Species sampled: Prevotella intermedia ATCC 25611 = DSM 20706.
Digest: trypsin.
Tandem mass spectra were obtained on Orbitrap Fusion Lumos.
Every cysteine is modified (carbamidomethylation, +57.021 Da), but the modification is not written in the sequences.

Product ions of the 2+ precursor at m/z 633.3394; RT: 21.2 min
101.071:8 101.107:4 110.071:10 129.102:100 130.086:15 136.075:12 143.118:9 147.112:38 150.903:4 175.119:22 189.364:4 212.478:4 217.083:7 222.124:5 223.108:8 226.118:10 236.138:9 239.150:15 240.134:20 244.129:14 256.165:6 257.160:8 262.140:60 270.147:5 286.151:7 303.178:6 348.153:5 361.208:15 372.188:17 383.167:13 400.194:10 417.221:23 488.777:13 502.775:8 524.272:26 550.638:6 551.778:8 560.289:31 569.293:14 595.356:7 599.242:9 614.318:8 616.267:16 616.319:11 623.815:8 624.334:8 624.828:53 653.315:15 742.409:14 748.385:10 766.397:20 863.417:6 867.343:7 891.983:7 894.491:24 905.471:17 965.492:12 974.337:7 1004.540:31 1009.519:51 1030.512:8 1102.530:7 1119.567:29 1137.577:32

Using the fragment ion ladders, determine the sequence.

Charge 2+ and m/z 633.3394 put the neutral mass of the precursor at 1264.664 Da.

With water plus a proton (19.018) as the starting point, the y ladder from the C-terminus reads:
y1 147.112: +128.094 = K
y2 262.140: +115.028 = D
y3 361.208: +99.068 = V
y4 524.272: +163.064 = Y
y5 653.315: +129.043 = E
y6 766.397: +113.082 = L/I
y7 894.491: +128.094 = K
y8 1009.519: +115.028 = D
y9 1137.577: +128.058 = Q
Taking the last y ion from MH+ leaves 128.09 = K

b series, read from the N-terminus, beginning at a proton (1.007):
b2 257.160: +256.153 = a gap that fits K + Q (order open)
b3 372.188: +115.028 = D
b(n) 742.409: +370.221 = an open gap
b(n) 905.471: +163.062 = Y
b(n) 1004.540: +99.069 = V
b(n) 1119.567: +115.027 = D
Taking water and the last b ion from MH+ leaves 128.09 = K

Matched to KQDKLEYVDK, 1264.666 Da calc. The mass differences alone cannot distinguish L from I.

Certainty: near certain
Fragment assignments: 129.10 y1-H2O | 262.14 y2 | 624.83 parent-NH3²⁺ | 1009.52 y8 | 147.11 y1 | 1137.58 y9 | 560.29 b9²⁺ | 1004.54 b8 | 1119.57 b9 | 524.27 y4 | 894.49 y7 | 766.40 y6 | 240.13 b2-NH3 | 905.47 b7 | 372.19 b3 | 130.09 y1-NH3 | 361.21 y3 | 239.15 b2-H2O | 653.32 y5 | 569.29 y9²⁺ | 244.13 y2-H2O | 742.41 b6 | 136.08 imm. Y | 748.39 y6-H2O | 624.33 parent-H2O²⁺ | 502.78 b8²⁺ | 101.07 imm. Q | 257.16 b2 | 551.78 b9-NH3²⁺ | 595.36 b5-H2O | 101.11 a1